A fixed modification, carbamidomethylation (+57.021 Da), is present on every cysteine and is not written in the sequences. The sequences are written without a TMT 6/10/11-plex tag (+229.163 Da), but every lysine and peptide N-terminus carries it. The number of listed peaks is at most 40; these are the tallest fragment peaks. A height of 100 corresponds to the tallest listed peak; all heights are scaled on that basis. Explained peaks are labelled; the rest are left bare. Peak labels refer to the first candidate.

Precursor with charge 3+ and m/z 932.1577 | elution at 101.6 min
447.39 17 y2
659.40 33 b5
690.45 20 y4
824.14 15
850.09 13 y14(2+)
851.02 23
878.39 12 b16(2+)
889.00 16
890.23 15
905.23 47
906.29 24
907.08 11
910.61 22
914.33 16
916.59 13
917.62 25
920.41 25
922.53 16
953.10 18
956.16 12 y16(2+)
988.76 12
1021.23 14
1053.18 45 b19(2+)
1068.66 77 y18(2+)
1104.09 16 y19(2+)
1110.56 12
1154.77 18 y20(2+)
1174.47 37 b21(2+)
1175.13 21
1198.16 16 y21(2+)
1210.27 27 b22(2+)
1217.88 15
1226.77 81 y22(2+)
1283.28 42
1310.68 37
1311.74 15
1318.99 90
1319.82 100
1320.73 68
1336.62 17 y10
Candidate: LGSTAPQVLSTSSPAQQAENEAK with a sodium ion in place of a proton (+21.982 Da); the site is not settled - good
From protein: NSFL1 cofactor p47 (NSFL1C, Q9UNZ2) | Location: 260-282 | Precursor neutral mass: 2793.451 Da

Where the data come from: Species: Homo sapiens. The proteins had been digested by trypsin. The mass spectrometer used was Orbitrap Fusion Lumos, with CID as the fragmentation method. MS2 resolution: low (0.5 m/z tolerance).